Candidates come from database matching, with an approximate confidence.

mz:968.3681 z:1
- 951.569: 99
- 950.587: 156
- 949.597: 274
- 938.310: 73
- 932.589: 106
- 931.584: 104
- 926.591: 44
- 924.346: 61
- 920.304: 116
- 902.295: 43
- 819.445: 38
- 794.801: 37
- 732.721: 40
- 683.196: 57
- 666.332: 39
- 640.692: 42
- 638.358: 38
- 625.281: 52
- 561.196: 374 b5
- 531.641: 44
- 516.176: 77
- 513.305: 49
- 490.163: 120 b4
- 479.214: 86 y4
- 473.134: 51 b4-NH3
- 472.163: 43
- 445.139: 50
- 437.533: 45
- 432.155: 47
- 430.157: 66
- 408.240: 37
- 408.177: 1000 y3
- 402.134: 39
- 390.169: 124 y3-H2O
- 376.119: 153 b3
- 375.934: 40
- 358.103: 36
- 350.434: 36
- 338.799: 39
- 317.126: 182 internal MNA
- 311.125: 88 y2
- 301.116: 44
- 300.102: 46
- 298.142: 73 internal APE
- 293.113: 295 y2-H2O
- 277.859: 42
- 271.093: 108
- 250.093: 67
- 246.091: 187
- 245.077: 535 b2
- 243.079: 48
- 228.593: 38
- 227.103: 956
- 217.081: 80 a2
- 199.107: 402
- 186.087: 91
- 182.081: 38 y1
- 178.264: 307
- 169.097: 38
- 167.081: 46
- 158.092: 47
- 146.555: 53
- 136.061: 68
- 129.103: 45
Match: DEMNAPEY, 0.99
Mods: none
Molecular formula: C40H57N9O17S
Precursor error: +1.6 ppm
Share of listed intensity explained: 40%
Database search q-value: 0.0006
Protein match: Centrosomal protein of 162 kDa (CEP162, Q5TB80)
Species: Homo sapiens
Neutral mass: 967.361 Da
Residues whose order the peaks leave open: D1-E2

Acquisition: organism=Homo sapiens. Sample details: clinical group: acute myeloid leukemia; extract: HLA-bound peptides (immunoprecipitation). Digestion: none; peptides measured without protease treatment. Fragmentation technique: HCD.